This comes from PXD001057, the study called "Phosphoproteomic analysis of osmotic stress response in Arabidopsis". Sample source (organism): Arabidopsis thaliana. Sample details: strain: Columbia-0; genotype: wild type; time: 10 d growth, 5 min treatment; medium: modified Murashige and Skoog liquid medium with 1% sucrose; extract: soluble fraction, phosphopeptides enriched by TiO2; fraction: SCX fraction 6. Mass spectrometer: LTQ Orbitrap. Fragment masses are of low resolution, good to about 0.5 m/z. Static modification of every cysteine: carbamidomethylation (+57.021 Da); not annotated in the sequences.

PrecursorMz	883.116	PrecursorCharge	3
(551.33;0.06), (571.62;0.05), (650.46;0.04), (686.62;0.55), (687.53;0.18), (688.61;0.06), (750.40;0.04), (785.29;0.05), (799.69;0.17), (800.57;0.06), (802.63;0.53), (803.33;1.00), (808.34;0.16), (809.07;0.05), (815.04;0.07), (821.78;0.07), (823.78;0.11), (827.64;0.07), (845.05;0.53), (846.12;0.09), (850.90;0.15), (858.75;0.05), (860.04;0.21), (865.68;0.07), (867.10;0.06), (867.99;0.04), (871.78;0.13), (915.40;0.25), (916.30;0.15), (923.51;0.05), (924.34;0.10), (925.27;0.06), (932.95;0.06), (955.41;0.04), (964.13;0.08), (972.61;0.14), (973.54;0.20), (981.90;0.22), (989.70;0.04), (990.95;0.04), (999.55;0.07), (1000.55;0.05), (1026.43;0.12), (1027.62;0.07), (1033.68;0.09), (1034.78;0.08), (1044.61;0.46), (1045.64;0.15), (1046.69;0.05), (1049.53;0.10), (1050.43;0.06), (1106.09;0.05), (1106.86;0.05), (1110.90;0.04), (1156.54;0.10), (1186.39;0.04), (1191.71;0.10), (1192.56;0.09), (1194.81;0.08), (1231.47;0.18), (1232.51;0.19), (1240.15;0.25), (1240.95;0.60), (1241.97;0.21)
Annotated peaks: 686.62 is y6, 799.69 is y7 +I, 1033.68 is y9 +FS, 802.63 is y15^2+, 915.40 is y17^2+ +PK, 1156.54 is y21^2+, 1191.71 is y22^2+ +A, 551.33 is b6, 1044.61 is b10, 808.34 is b16^2+, 981.90 is b19^2+ +FSI, 1194.81 is b23^2+, 1231.47 is y23-18^2+, 972.61 is b19-18^2+, 1240.15 is y23^2+ or y24-98^2+, 850.90 is parent-98^3+, 687.53 is y6 iso1, 800.57 is y7 iso1, 1045.64 is b10 iso1
Hits:
* APPATLTS[Phospho]PKPPSSSDFSIPTIDLK, 0.70
* APPATLT[Phospho]SPKPPSSSDFSIPTIDLK, 0.20
* APPAT[Phospho]LTSPKPPSSSDFSIPTIDLK, 0.10
Taxon: Arabidopsis thaliana